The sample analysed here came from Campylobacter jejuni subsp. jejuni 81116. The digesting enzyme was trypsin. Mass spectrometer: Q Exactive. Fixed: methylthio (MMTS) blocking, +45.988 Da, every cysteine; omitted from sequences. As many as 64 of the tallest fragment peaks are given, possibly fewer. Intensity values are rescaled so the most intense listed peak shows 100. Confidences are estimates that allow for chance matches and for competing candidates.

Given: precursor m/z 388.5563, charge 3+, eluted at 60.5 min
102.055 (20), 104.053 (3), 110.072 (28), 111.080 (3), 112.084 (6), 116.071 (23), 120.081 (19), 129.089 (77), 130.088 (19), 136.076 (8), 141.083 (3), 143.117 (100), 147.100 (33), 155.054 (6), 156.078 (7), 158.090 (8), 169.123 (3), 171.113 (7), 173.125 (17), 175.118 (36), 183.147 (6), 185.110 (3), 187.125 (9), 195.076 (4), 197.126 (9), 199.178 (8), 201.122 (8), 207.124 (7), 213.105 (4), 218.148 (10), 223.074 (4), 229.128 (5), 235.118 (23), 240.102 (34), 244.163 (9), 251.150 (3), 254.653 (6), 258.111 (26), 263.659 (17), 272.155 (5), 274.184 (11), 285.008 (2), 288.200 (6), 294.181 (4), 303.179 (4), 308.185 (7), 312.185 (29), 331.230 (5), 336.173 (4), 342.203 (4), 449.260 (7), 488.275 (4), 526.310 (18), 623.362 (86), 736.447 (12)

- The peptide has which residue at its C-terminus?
  Arginine (R)

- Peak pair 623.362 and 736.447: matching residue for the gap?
  Subtraction gives 113.085, which matches the residue mass of leucine or isoleucine (L/I) (113.084).

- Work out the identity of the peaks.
  immonium E at 102.055, immonium H at 110.072, a2 at 143.117, y1-NH3 at 158.090, b2 at 171.113, y1 at 175.118, int(PH-CO) at 207.124, int(PH) at 235.118, y4-H2O^2+ at 254.653, y4^2+ at 263.659, y2 at 288.200, y5-H2O^2+ at 303.179, y5^2+ at 312.185, y8-H2O^2+ at 488.275, y4 at 526.310, y5 at 623.362, y6 at 736.447

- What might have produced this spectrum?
  GIEQLPHTLR
Assignment confidence: high, 99%

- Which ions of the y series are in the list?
  y1, y2, y4, y5 and y6.

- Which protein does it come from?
  Glutamine synthetase (glnA, A0A5T1D121), residues 415 to 424; number of other genes with the same peptide: 2.

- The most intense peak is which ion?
  Assignment for m/z 143.117: a2, i.e. the first 2 residues (GI), charge 1+, minus CO.

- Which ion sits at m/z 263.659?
  At m/z 263.659: y4^2+, corresponding to the last 4 residues (HTLR), charge 2+.